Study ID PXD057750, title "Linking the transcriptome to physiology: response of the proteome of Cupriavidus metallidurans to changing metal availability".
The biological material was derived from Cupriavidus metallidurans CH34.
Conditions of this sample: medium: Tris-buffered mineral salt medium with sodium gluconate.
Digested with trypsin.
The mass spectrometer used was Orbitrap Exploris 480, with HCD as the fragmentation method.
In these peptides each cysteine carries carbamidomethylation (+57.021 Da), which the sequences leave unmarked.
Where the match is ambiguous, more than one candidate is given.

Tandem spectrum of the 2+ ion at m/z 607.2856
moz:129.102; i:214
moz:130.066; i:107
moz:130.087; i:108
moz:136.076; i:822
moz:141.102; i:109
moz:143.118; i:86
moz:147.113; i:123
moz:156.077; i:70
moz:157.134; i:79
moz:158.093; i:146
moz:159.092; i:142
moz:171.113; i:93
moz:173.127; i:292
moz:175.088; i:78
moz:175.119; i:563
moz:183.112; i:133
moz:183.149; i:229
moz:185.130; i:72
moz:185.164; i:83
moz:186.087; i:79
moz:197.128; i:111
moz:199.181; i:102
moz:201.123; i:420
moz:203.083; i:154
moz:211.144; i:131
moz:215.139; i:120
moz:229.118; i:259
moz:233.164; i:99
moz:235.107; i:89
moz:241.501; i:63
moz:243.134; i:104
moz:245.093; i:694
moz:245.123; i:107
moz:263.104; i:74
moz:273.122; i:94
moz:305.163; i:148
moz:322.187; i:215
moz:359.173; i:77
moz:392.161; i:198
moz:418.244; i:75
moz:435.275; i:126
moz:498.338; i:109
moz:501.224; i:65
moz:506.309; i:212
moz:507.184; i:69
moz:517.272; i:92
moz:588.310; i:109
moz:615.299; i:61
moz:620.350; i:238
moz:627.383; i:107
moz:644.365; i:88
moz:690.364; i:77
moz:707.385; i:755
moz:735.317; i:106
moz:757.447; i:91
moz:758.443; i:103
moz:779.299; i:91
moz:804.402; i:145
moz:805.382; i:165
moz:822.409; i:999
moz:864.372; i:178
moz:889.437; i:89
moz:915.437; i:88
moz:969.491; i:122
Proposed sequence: FN[Ammonia-loss]FDSNALFR
Conf.: moderate, 75%
Could also be: another sequence or form - very low, 25%
Precursor neutral mass: 1212.557 Da
Fragment annotation:
moz:129.102; i:214; ann:unassigned
moz:130.066; i:107; ann:unassigned
moz:130.087; i:108; ann:unassigned
moz:136.076; i:822; ann:unassigned
moz:141.102; i:109; ann:unassigned
moz:143.118; i:86; ann:unassigned
moz:147.113; i:123; ann:unassigned
moz:156.077; i:70; ann:unassigned
moz:157.134; i:79; ann:int. AL-CO
moz:158.093; i:146; ann:y1-NH3
moz:159.092; i:142; ann:unassigned
moz:171.113; i:93; ann:unassigned
moz:173.127; i:292; ann:unassigned
moz:175.088; i:78; ann:unassigned
moz:175.119; i:563; ann:y1
moz:183.112; i:133; ann:unassigned
moz:183.149; i:229; ann:unassigned
moz:185.130; i:72; ann:int. AL
moz:185.164; i:83; ann:unassigned
moz:186.087; i:79; ann:int. NA
moz:197.128; i:111; ann:unassigned
moz:199.181; i:102; ann:unassigned
moz:201.123; i:420; ann:unassigned
moz:203.083; i:154; ann:unassigned
moz:211.144; i:131; ann:unassigned
moz:215.139; i:120; ann:unassigned
moz:229.118; i:259; ann:unassigned
moz:233.164; i:99; ann:unassigned
moz:235.107; i:89; ann:int. FD-CO
moz:241.501; i:63; ann:unassigned
moz:243.134; i:104; ann:unassigned
moz:245.093; i:694; ann:b2
moz:245.123; i:107; ann:unassigned
moz:263.104; i:74; ann:int. FD
moz:273.122; i:94; ann:unassigned
moz:305.163; i:148; ann:y2-NH3
moz:322.187; i:215; ann:y2
moz:359.173; i:77; ann:unassigned
moz:392.161; i:198; ann:b3
moz:418.244; i:75; ann:y3-NH3
moz:435.275; i:126; ann:y3
moz:498.338; i:109; ann:unassigned
moz:501.224; i:65; ann:unassigned
moz:506.309; i:212; ann:y4
moz:507.184; i:69; ann:b4
moz:517.272; i:92; ann:unassigned
moz:588.310; i:109; ann:unassigned
moz:615.299; i:61; ann:unassigned
moz:620.350; i:238; ann:y5
moz:627.383; i:107; ann:unassigned
moz:644.365; i:88; ann:unassigned
moz:690.364; i:77; ann:y6-NH3
moz:707.385; i:755; ann:y6
moz:735.317; i:106; ann:unassigned
moz:757.447; i:91; ann:unassigned
moz:758.443; i:103; ann:unassigned
moz:779.299; i:91; ann:b7
moz:804.402; i:145; ann:y7-H2O
moz:805.382; i:165; ann:y7-NH3
moz:822.409; i:999; ann:y7
moz:864.372; i:178; ann:unassigned
moz:889.437; i:89; ann:unassigned
moz:915.437; i:88; ann:unassigned
moz:969.491; i:122; ann:y8